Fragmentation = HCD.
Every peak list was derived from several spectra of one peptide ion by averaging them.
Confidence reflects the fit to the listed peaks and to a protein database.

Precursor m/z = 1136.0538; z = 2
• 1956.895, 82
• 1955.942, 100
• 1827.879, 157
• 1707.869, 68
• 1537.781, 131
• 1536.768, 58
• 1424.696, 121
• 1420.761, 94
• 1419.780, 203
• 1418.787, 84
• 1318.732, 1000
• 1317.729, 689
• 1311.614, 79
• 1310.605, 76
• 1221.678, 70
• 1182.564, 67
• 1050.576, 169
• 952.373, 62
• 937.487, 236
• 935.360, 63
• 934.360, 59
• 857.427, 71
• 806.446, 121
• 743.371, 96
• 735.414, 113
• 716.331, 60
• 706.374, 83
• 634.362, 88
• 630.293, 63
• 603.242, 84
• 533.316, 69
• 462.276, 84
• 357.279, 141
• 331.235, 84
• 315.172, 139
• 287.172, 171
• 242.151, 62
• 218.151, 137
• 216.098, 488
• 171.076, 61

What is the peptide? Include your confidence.
SGAVQCGFCTPGLIMATTAMLAK
P(correct): 99%

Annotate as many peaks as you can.
y2+ (218.151); y3+ (331.235); y4+ (462.276); y5+ (533.316); y6+ (634.362); y7+ (735.414); y8+ (806.446); y9+ (937.487); y10+ (1050.576); y13+ (1317.729); y14+ (1418.787); b3+ (216.098); b4+ (315.172); y17-H2O+ (1707.869); a4+ (287.172); y13+ iso1 (1318.732)